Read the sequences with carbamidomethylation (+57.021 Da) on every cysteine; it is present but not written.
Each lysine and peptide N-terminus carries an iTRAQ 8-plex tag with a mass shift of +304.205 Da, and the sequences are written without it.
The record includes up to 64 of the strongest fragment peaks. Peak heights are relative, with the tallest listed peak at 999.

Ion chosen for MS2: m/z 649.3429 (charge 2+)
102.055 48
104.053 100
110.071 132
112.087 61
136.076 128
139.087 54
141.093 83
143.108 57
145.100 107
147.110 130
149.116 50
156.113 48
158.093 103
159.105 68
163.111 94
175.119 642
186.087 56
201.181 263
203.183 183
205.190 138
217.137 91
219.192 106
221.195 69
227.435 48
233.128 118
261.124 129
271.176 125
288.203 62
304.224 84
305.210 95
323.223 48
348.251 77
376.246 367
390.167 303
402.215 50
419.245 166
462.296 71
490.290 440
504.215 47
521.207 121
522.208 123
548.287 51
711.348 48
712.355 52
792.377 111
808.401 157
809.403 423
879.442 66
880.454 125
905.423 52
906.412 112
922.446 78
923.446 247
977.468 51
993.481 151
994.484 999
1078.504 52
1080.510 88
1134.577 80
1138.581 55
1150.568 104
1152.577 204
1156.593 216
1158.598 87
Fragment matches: 102.055 immonium E | 104.053 immonium M | 112.087 immonium R-NH3 | 136.076 immonium Y | 158.093 y1-NH3 | 175.119 y1 | 271.176 y2-NH3 | 288.203 y2 | 305.210 cleaved tag | 348.251 a1 | 376.246 b1 | 390.167 internal PYE | 402.215 y3-NH3 | 419.245 y3 | 462.296 a2 | 490.290 b2 | 521.207 internal PYEM | 548.287 y4 | 711.348 y5 | 808.401 y6 | 879.442 b5 | 905.423 y7-NH3 | 922.446 y7
Best candidate: ANPYEMIR
P(correct): 99%
Runners-up: -
Formula: C50[13C]7H92N15[15N]O16S
Matched intensity: 38%
Backbone bonds with an ion: 7 of 7
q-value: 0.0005

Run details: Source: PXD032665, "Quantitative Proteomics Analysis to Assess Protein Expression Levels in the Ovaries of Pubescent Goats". The sample originates from Capra hircus. Sample details: strain: Anhui white goat; material: ovary; itraq mix: prepubertal and pubertal ovaries. The protease used was trypsin. The instrument was Q Exactive HF.